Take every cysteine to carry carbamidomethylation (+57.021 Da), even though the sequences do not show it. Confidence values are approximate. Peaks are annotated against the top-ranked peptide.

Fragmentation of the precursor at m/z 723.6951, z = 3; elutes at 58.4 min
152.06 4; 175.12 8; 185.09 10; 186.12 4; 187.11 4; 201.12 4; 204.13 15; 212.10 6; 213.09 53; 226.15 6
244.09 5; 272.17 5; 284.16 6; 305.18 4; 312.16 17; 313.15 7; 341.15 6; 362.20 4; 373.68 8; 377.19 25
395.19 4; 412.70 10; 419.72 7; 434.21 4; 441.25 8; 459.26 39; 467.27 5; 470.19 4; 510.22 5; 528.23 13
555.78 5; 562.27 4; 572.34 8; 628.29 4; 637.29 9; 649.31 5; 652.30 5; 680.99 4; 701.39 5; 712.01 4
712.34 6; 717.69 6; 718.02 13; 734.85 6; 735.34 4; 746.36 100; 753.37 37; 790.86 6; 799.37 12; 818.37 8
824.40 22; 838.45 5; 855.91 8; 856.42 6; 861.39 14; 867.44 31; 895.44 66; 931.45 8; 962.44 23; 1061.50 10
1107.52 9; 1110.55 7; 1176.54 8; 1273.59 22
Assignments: y2 +GK = 204.13 | y3 +T = 305.18 | y4 +G = 362.20 | y5 +P = 459.26 | y6 +L = 572.34 | y7 +E = 701.39 | y8 +H = 838.45 | y8^2 = 419.72 | y11 +GTN = 1110.55 | y11^2 = 555.78 | y19^3 = 680.99 | b2 +KP = 226.15 | b7 = 818.37 | b8 +L = 931.45 | b13^2 = 734.85 | b14^2 +E = 799.37 | b15^2 +L = 855.91 | y2-18 = 186.12 | y2-17 = 187.11 | y5-18 = 441.25 | b14-17^2 = 790.86 | b16-18^2 = 895.44 | p-18^3 = 717.69 | p-17^3 = 718.02 | int. PGTG = 313.15 | int. PNE = 341.15 | int. PNEE = 470.19
Peptide candidates:
1. KPNEEYGLQGTNHELPGTGK | 99%
Molecular formula: C93H145N27O33; Precursor mass error: +6.3 ppm; Explained intensity: 35%; Cleavages seen: 12 of 19; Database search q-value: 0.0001; From protein: Iron-binding zinc finger CDGSH type domain-containing protein (cisd-3.1, Q9U3A1); Position in protein: 51-70; Species: Caenorhabditis elegans

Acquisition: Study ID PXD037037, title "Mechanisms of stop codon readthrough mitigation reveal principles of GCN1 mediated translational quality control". Organisms in this study: Caenorhabditis elegans and Homo sapiens. The digest was prepared with trypsin. Acquisition details: instrument Q Exactive HF, fragmentation HCD.